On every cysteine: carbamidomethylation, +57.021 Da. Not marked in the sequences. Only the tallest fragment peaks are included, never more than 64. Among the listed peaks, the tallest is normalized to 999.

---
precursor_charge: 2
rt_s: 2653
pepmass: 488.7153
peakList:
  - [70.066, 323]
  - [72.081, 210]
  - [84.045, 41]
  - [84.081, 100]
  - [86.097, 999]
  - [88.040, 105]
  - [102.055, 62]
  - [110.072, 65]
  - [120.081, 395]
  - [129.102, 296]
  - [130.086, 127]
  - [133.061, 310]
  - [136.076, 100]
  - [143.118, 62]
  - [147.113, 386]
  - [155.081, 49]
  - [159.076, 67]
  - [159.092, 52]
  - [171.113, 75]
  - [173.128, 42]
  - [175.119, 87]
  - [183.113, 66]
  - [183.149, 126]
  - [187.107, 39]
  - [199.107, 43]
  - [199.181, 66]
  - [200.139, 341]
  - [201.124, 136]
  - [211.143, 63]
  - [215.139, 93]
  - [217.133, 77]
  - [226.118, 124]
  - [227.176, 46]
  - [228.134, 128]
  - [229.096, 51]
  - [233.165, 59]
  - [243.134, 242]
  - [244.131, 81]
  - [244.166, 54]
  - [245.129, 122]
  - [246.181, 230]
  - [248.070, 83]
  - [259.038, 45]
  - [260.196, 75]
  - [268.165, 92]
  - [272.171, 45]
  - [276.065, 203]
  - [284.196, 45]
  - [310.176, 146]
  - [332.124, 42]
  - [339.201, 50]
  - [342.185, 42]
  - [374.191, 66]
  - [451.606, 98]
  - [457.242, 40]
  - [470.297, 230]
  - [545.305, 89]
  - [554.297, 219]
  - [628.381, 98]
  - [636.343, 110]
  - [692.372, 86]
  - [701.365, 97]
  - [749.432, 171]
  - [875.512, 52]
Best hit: DCFPFYK
Confidence in the match: near certain
Other possibilities: none close
Modifications: only the fixed ones; Theoretical neutral mass: 975.4160 Da; Bonds covered: 5 of 6; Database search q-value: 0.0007; Protein match: J domain-containing protein (PSYICH_LOCUS8408, A0A9P0GAP4); Neutral mass: 975.416 Da
Labelled peaks: y1 = 147.113, y2 = 310.176, y3 = 457.242, y4 = 554.297, y5 = 701.365, b2 = 276.065, y1-H2O = 129.102, y1-NH3 = 130.086, a1 = 88.040, a2 = 248.070, immonium P = 70.066, immonium K-NH3 = 84.081, immonium F = 120.081, immonium Y = 136.076

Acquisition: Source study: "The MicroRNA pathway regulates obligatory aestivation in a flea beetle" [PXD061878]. Species sampled: Psylliodes chrysocephalus. Recorded for this sample: material: whole body, adult females (pool of 4). Protease used: trypsin. Peptides were fragmented with HCD and the spectra were recorded on Q Exactive.